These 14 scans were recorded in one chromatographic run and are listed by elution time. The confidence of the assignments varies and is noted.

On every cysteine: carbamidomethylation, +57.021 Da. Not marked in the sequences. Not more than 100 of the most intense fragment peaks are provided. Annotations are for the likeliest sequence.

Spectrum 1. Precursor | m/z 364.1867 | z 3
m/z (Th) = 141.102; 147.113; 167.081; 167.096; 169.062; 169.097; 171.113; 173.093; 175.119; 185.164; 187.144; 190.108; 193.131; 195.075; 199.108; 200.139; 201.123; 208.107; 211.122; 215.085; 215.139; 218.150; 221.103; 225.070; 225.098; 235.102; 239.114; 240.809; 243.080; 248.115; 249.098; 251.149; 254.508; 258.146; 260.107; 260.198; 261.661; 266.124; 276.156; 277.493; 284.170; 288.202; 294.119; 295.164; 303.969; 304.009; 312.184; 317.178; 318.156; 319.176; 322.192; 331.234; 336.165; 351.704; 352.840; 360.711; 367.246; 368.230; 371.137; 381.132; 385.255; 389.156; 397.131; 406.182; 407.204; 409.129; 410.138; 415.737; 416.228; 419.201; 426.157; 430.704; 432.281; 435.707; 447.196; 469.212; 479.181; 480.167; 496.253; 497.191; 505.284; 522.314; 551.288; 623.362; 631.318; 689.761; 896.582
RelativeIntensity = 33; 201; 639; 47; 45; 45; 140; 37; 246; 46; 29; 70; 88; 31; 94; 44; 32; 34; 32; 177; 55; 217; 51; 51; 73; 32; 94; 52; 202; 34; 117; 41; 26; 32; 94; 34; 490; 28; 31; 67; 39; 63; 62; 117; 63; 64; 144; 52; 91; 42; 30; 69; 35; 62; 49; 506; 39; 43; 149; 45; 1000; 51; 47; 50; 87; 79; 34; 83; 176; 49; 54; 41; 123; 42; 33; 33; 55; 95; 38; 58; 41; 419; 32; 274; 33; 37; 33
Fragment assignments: no assignments
Candidate sequences: not identified
Precursor neutral mass: 1089.538 Da

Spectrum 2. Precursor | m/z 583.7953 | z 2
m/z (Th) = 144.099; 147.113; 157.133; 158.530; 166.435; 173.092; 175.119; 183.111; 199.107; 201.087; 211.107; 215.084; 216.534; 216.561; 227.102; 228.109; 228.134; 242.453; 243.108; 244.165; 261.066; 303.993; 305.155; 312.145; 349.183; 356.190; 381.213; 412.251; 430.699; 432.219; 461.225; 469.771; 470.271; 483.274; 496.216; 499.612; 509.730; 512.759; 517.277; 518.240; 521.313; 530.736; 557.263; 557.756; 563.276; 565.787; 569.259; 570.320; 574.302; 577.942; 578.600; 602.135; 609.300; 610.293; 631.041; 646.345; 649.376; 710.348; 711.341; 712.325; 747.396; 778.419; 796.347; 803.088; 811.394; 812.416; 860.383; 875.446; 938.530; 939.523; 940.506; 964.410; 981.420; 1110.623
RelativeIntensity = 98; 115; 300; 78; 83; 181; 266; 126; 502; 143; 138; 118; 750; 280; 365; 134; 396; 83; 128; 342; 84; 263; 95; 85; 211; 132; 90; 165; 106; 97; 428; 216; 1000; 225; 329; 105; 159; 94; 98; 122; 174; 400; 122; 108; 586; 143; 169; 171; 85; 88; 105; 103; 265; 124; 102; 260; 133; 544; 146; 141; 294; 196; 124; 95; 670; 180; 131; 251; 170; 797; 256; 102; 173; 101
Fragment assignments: no assignments
Candidate sequences: no confident match
Precursor neutral mass: 1165.576 Da

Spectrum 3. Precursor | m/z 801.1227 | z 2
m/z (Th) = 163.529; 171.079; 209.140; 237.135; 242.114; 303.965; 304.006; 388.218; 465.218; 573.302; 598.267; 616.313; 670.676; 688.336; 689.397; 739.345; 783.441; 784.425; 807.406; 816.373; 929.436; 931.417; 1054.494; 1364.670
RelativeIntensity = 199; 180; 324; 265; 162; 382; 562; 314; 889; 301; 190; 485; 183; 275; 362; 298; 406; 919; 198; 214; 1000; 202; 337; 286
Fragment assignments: no assignments
Candidate sequences: no confident match
Precursor neutral mass: 1600.231 Da

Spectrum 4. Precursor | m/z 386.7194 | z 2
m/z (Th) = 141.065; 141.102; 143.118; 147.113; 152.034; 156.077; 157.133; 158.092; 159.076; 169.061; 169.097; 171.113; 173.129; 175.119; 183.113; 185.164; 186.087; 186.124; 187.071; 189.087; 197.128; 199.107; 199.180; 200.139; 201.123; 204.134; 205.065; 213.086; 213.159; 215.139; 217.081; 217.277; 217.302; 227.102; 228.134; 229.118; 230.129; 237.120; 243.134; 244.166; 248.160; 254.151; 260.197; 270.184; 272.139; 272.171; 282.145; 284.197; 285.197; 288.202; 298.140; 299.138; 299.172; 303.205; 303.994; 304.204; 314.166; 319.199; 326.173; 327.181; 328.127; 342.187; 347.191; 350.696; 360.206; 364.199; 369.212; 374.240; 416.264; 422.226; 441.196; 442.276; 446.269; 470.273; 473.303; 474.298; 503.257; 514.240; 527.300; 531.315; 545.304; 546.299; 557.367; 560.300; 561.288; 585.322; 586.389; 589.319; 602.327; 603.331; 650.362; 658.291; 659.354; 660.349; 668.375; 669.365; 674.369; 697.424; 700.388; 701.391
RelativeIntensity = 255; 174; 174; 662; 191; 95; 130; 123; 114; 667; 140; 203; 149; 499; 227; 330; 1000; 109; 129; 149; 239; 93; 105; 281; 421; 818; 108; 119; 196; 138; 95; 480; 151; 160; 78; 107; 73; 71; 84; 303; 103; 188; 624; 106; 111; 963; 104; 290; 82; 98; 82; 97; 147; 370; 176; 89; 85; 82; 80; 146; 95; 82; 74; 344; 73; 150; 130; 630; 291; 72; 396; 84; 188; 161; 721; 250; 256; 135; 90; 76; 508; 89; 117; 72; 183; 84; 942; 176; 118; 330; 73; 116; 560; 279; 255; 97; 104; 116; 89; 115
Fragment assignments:
659.354 y6
545.304 y4
175.119 y1
200.139 a3
171.113 b2
143.118 a2
158.092 y1-17
602.327 y5
288.202 y2
527.300 y4-18
228.134 b3
Candidate sequences:
  LGGQEIR, 35%
  LGEGLQR, 10%
Precursor neutral mass: 771.424 Da

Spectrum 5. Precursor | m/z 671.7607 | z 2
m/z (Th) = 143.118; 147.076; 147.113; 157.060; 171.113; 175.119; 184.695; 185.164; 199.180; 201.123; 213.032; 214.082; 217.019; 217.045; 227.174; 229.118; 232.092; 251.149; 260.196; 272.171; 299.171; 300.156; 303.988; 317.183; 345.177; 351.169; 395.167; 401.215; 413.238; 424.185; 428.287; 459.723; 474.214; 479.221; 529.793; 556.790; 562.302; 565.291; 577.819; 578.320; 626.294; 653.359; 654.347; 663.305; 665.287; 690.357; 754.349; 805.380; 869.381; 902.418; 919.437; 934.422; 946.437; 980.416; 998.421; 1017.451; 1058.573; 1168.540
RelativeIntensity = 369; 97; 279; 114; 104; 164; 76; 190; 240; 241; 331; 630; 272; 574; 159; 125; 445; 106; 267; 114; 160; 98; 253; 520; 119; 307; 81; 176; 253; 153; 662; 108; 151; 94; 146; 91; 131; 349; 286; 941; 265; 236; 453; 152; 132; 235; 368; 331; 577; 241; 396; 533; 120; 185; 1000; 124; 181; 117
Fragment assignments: no assignments
Candidate sequences: unassigned
Precursor neutral mass: 1341.507 Da

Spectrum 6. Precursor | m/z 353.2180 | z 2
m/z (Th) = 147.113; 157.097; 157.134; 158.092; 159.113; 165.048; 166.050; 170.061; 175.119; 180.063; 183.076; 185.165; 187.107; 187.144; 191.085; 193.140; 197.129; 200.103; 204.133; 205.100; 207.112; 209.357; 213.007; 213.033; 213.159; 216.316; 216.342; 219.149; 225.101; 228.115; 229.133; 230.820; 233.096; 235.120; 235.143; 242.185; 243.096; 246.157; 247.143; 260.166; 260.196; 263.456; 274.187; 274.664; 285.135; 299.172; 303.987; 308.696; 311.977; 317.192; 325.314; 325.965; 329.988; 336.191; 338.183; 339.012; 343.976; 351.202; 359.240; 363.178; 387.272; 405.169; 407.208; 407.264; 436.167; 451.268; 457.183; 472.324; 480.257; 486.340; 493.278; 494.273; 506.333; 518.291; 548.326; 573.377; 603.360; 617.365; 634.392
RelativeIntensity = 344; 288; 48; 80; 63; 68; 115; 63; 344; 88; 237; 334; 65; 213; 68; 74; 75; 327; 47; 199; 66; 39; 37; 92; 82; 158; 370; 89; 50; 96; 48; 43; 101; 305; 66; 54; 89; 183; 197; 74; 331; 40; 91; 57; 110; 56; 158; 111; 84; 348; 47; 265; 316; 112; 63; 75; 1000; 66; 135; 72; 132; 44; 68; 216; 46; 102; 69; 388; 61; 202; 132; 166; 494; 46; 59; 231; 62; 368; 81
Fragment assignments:
147.113 y1
260.196 y2
157.097 b2
407.264 y3
299.172 b4
242.185 y2-18
Candidate sequences:
  GVAAFLK, 45%
Precursor neutral mass: 704.421 Da

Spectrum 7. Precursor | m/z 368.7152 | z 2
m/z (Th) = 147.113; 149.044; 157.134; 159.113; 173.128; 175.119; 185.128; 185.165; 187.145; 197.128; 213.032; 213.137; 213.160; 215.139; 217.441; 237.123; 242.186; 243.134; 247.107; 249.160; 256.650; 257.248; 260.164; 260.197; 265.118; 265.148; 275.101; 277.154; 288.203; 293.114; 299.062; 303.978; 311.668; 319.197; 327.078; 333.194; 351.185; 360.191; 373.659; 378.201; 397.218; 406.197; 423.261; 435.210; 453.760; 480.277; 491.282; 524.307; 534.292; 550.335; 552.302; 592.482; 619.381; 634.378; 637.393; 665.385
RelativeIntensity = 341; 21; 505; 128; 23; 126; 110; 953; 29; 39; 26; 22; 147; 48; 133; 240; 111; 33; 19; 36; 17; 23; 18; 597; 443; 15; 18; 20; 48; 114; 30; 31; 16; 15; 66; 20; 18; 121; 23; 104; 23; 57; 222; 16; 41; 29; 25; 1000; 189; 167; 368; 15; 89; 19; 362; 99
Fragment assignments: no assignments
Candidate sequences: unknown
Precursor neutral mass: 735.416 Da

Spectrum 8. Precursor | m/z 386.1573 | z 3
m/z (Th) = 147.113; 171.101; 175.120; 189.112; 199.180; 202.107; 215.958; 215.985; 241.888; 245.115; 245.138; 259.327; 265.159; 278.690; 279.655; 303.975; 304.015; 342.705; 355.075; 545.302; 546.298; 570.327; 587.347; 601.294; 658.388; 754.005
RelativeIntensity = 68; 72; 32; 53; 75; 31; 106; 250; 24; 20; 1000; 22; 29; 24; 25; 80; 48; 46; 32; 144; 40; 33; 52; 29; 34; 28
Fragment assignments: no assignments
Candidate sequences: unidentified
Precursor neutral mass: 1155.450 Da

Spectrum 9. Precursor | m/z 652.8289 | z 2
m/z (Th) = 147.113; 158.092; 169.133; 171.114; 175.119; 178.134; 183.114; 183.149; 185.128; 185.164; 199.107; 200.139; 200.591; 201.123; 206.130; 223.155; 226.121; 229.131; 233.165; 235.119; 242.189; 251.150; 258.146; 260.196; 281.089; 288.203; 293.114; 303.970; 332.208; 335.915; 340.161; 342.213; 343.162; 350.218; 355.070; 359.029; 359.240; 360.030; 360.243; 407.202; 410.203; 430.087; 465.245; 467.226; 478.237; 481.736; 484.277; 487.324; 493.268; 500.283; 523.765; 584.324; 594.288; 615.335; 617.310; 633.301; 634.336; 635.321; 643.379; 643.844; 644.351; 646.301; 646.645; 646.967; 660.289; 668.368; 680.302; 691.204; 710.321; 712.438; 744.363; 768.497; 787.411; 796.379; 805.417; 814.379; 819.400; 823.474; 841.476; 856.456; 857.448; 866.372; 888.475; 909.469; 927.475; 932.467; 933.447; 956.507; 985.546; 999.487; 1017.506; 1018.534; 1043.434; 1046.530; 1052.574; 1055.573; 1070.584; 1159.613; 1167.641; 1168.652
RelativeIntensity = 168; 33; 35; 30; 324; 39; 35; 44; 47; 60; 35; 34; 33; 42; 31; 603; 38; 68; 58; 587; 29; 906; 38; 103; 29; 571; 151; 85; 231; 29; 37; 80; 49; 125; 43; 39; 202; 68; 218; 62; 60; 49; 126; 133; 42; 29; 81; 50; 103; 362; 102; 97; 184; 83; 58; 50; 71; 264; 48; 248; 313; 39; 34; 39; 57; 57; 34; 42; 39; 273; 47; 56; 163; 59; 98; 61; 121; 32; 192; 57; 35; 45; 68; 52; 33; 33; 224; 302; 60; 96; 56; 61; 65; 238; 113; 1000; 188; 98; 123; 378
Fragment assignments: no assignments
Candidate sequences: unassigned
Precursor neutral mass: 1303.643 Da
Some peaks fit a peptide that may have been co-isolated: HLVDEPQNLIK, charge 2, m/z 653.36; its peaks: y1 147.113, b2 251.150, y2 260.196, b3 350.218, b4 465.245, y4 487.324, b5 594.288, y6 712.438, b7 819.400, y7 841.476, b8 933.447, y8 956.507, b9 1046.530, y9 1055.573, b10 1159.613, y10 1168.652

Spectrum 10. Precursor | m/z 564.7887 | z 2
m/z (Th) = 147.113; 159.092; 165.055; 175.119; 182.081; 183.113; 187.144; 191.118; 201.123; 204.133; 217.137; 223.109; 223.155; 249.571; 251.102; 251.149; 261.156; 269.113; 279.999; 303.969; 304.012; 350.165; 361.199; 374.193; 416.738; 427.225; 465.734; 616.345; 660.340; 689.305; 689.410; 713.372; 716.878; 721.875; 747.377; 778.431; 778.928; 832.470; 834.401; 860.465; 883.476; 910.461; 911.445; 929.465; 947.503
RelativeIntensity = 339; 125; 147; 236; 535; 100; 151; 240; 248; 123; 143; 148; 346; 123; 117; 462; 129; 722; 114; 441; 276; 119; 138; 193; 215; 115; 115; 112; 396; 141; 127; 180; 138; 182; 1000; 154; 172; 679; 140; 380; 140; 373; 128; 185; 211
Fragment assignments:
747.377 b6
269.113 y2
832.470 a7
182.081 y1
860.465 b7
201.123 a2
947.503 b8
374.193 b6^2
251.102 y2-18
465.734 b8-17^2
Candidate sequences:
  LDRTFNISY, 55%
Precursor neutral mass: 1127.563 Da

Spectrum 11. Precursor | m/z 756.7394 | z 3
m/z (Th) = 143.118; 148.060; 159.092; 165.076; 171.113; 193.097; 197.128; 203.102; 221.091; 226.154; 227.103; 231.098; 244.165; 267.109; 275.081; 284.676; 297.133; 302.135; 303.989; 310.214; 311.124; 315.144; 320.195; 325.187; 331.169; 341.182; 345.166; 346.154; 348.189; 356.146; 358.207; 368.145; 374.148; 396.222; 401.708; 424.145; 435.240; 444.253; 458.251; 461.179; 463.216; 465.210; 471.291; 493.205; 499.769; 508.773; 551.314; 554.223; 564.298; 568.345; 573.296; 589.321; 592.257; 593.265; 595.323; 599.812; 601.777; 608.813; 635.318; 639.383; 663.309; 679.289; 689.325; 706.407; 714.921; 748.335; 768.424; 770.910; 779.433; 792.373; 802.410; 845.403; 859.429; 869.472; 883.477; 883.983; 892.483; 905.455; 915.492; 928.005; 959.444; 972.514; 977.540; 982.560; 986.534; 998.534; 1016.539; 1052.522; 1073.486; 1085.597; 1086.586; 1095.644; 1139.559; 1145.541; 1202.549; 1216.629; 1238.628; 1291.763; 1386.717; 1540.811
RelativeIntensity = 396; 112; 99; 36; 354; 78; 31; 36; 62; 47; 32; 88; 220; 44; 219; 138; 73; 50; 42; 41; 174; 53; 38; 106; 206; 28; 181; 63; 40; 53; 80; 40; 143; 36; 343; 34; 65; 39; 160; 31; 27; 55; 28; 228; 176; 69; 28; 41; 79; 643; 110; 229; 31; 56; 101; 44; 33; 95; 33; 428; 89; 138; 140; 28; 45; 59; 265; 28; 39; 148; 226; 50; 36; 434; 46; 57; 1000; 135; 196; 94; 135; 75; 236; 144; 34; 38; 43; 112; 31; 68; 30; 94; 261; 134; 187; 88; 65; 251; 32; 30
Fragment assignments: no assignments
Candidate sequences: unidentified
Precursor neutral mass: 2267.196 Da
Some peaks fit a peptide that may have been co-isolated: CNVSFLLSEDGSGK, charge 2, m/z 756.85; its peaks: b2 275.081, y4 348.189, b3 374.148, b4 461.179, y5 463.216, y6 592.257, y7 679.289, y8 792.373, y9 905.455, y10 1052.522, y11 1139.559, y12 1238.628

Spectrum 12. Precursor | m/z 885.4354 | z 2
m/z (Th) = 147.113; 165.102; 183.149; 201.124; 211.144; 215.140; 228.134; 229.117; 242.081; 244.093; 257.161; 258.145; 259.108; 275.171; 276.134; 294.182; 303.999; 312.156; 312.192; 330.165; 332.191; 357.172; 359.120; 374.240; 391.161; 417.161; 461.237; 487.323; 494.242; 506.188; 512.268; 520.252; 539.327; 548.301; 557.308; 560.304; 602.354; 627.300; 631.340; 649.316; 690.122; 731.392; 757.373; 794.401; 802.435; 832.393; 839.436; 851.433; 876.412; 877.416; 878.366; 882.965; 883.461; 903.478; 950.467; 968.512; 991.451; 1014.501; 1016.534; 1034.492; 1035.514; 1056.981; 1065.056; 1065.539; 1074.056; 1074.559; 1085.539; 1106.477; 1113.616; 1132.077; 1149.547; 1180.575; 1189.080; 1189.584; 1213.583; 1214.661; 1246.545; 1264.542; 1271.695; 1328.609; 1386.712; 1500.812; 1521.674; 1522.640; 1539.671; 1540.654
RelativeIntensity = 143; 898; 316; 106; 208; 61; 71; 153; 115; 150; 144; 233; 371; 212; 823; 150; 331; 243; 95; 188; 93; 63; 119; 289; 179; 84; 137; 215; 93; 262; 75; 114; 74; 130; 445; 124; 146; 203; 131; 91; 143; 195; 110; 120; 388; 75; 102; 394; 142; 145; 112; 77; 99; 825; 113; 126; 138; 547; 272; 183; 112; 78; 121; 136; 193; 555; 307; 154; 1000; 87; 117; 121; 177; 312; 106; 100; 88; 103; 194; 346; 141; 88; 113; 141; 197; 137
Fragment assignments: no assignments
Candidate sequences: no reliable match
Precursor neutral mass: 1768.856 Da
Some peaks fit a peptide that may have been co-isolated: DLTLDQAYGYAVENAK, charge 2, m/z 885.93; its peaks: y1 147.113, b2 229.117, b3 330.165, y3 332.191, y4 461.237, y5 560.304, y6 631.340, b7 757.373, y7 794.401, y11 1213.583, y12 1328.609

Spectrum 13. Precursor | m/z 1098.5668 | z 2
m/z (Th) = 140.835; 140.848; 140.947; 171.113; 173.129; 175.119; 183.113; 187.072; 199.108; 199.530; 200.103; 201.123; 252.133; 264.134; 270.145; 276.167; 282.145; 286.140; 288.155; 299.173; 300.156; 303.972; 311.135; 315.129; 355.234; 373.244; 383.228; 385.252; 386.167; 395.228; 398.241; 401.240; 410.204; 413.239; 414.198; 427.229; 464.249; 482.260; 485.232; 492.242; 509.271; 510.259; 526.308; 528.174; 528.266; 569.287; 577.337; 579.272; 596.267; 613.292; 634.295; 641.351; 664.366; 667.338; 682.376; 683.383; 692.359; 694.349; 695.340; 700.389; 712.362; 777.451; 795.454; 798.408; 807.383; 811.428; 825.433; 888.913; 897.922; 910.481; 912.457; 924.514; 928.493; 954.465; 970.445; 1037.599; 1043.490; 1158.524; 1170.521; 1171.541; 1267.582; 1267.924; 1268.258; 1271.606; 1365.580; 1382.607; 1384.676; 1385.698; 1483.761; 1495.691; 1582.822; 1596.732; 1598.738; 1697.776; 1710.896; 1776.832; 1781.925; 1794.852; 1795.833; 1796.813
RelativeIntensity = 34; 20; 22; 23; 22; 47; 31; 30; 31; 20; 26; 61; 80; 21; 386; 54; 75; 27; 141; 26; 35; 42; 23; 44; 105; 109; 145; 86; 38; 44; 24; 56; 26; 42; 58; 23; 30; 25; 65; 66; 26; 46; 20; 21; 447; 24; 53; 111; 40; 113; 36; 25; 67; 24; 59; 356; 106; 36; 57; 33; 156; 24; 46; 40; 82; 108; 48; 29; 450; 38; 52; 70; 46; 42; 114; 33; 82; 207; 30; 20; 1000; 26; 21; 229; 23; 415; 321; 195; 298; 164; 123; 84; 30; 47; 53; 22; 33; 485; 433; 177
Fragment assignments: no assignments
Candidate sequences: not identified
Precursor neutral mass: 2195.119 Da

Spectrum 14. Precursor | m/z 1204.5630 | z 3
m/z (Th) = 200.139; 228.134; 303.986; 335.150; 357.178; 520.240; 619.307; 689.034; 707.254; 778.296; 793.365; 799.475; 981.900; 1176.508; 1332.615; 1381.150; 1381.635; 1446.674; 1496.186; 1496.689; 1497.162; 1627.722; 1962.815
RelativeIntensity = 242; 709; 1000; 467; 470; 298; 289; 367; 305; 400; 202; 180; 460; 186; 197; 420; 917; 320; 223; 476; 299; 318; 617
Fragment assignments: no assignments
Candidate sequences: unassigned
Precursor neutral mass: 3610.667 Da

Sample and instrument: Biological source: Bos taurus. Conditions of this sample: material: hypothalamic arcuate nucleus. Digested with trypsin. The peptide ions were fragmented by HCD; the mass spectrometer was Q Exactive HF.